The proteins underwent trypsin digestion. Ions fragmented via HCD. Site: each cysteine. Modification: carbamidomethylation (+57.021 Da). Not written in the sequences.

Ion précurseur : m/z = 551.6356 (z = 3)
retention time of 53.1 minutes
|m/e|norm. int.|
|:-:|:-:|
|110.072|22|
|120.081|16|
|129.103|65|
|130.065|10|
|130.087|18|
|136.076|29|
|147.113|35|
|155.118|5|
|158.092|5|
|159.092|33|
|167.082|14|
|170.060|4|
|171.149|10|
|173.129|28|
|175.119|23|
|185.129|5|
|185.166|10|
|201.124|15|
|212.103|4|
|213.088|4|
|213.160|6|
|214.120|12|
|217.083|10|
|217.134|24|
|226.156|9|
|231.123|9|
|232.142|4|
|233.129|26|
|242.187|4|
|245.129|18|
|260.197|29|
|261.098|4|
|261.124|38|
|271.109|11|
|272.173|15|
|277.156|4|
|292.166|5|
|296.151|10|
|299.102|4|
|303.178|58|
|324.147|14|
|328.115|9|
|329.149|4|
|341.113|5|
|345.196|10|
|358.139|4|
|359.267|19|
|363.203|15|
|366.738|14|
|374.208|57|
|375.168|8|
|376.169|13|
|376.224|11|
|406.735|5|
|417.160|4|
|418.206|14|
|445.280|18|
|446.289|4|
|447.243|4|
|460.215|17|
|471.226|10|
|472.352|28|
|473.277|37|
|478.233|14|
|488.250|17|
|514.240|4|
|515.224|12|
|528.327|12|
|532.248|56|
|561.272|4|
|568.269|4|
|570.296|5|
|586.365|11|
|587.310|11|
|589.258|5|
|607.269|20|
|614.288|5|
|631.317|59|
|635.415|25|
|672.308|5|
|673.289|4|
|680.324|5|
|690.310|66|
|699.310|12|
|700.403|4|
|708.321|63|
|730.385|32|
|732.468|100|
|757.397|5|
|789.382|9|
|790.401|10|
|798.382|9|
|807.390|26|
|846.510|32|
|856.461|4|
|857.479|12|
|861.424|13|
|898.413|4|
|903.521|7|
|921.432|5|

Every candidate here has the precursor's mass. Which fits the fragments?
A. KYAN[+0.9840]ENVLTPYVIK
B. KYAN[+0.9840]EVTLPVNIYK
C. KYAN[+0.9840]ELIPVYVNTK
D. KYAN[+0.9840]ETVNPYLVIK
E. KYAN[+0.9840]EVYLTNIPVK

The answer is D.

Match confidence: 0.99
Peak identities:
m/z 732.468: y6
m/z 690.310: b6-H2O
m/z 129.103: y1-H2O
m/z 708.321: b6
m/z 374.208: int PYL
m/z 473.277: int PYLV
m/z 147.113: y1
m/z 846.510: y7
m/z 136.076: imm(Y)
m/z 260.197: y2
m/z 472.352: y4
m/z 807.390: b7
m/z 635.415: y5
m/z 607.269: b5
m/z 359.267: y3
m/z 130.087: y1-NH3
m/z 488.250: int NPYL
m/z 460.215: b4-H2O
m/z 363.203: b3
m/z 478.233: b4
m/z 366.738: y6^2
m/z 586.365: int PYLVI
m/z 376.224: int YLV
m/z 345.196: b3-H2O
m/z 789.382: b7-H2O
m/z 375.168: int NPY
m/z 680.324: a6
m/z 589.258: b5-H2O
m/z 921.432: b8
m/z 292.166: b2
m/z 417.160: int AN[+0.9840]ET
m/z 242.187: y2-H2O